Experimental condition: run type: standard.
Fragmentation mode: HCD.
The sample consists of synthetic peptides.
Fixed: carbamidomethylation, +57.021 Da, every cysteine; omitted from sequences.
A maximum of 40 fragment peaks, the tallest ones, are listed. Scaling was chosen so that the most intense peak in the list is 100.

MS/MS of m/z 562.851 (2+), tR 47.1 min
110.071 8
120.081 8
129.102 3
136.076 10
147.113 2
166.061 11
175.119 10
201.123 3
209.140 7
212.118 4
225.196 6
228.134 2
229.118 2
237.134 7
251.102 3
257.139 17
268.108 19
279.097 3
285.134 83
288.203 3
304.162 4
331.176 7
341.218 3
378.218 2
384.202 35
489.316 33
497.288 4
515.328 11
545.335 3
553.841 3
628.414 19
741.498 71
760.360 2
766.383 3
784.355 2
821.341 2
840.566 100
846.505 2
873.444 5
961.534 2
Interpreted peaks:
175.119 → y1 +R
288.203 → y2 +L
515.328 → y4 +NI
628.414 → y5 +L
741.498 → y6 +L
840.566 → y7 +V
489.316 → y8^2 +H
285.134 → b2 +FH
384.202 → b3 +V
497.288 → b4 +L
257.139 → a2
553.841 → precursor-H2O^2
209.140 → int(HV-CO)
228.134 → int(LN)
237.134 → int(HV)
341.218 → int(LLN)
110.071 → immonium H
120.081 → immonium F
Sequence: FHVLLNILR
Estimated confidence: 0.99
PTMs: none
Formula: C54H89N15O11
Share of listed intensity explained: 81%
Neutral mass: 1123.687 Da
Residues whose order the peaks leave open: N6-I7